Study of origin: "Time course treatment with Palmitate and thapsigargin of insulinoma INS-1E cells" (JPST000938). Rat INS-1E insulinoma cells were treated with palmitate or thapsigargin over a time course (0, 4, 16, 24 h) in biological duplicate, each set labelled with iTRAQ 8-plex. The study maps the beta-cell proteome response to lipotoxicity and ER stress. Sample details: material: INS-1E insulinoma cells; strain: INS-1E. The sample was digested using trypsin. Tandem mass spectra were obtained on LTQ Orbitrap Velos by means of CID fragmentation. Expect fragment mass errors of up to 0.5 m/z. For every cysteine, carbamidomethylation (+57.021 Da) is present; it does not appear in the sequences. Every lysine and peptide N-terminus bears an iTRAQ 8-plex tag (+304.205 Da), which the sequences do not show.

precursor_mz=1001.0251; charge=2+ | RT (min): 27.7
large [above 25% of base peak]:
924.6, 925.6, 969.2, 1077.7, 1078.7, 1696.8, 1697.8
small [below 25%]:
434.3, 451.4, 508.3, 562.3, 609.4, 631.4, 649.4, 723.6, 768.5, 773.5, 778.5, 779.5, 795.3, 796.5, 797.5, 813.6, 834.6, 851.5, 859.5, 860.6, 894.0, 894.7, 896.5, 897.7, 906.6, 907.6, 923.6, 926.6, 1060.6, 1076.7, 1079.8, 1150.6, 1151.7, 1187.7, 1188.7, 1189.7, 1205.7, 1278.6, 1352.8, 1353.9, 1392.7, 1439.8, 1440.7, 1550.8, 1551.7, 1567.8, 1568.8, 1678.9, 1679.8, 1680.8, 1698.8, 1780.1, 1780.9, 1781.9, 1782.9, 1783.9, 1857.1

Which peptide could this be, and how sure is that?
EQSFQPEQNTGK
Assignment confidence: confident, 99%

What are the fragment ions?
451.4 is y1, 508.3 is y2, 609.4 is y3, 723.6 is y4, 851.5 is y5, 1077.7 is y7, 1205.7 is y8, 1352.8 is y9, 1439.8 is y10, 1567.8 is y11, 434.3 is b1, 562.3 is b2, 649.4 is b3, 796.5 is b4, 924.6 is b5, 1150.6 is b7, 1278.6 is b8, 1392.7 is b9, 1550.8 is b11, 834.6 is y5-NH3, 1060.6 is y7-NH3, 1187.7 is y8-H2O, 1188.7 is y8-NH3, 631.4 is b3-H2O, 778.5 is b4-H2O, 906.6 is b5-H2O, 907.6 is b5-NH3, 768.5 is a4, 896.5 is a5, 797.5 is b4 iso1, 925.6 is b5 iso1, 1078.7 is y7 iso1, 1151.7 is b7 iso1, 1189.7 is y8-NH3 iso1, 1353.9 is y9 iso1, 1440.7 is y10 iso1, 1551.7 is b11 iso1, 1568.8 is y11 iso1

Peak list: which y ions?
y1, y2, y3, y4, y5, y7, y8, y9, y10 and y11.

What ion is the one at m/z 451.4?
m/z 451.4 is assigned as y1, that is, the last residue (K), charge 1+.

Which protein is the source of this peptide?
WD repeat-containing protein 18 (Wdr18, Q499N3, Rattus norvegicus), residues 252 to 263.

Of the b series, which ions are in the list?
b1, b2, b3, b4, b5, b7, b8, b9 and b11.